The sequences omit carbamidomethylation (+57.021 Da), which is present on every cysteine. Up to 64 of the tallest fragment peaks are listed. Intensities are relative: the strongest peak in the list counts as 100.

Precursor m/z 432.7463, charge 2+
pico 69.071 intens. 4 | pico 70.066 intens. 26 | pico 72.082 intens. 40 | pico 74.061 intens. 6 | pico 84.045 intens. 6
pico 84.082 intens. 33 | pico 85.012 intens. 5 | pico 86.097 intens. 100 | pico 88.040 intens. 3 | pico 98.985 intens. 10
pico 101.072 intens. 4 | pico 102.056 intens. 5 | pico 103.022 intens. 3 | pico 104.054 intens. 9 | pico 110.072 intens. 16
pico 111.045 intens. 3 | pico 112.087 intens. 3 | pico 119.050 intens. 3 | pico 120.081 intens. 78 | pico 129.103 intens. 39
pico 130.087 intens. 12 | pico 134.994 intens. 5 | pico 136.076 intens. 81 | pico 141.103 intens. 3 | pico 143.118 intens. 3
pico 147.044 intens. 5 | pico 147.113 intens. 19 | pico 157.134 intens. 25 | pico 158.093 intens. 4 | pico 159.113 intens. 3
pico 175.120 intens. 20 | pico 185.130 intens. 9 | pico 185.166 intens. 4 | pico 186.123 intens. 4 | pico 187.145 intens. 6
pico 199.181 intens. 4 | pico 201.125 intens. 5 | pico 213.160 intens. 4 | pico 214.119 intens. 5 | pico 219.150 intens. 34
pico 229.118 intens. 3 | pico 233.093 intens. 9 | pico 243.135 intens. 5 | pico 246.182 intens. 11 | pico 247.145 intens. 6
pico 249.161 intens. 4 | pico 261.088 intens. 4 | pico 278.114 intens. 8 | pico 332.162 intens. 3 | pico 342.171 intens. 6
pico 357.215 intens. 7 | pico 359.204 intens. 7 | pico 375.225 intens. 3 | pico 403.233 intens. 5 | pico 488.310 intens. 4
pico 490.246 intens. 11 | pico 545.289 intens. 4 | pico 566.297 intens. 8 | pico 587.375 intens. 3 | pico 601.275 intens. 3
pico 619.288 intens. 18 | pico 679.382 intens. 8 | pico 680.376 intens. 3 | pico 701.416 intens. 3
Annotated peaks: 72.082 -> imm V, 84.045 -> imm E-18, 84.082 -> imm K-17, 86.097 -> imm L/I, 102.056 -> imm E, 129.103 -> y1-18, 130.087 -> y1-17, 136.076 -> imm Y, 147.113 -> y1, 246.182 -> y2, 261.088 -> b2-17, 278.114 -> b2, 357.215 -> y3-18, 375.225 -> y3, 488.310 -> y4, 587.375 -> y5, 701.416 -> y6
Leading candidate: YNVIEVK
Probability: 95%
Mods: none
Matched intensity: 47%
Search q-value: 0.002
Observed mass: 863.478 Da
Specificity: one end was not made by the enzyme

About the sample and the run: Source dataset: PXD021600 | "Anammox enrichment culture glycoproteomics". Organisms in this study: Candidatus Kuenenia stuttgartensis and Candidatus Brocadia sapporoensis. The sample: material: enrichment culture biomass. The sample was digested using trypsin. MS instrument: Q Exactive | fragmentation: HCD.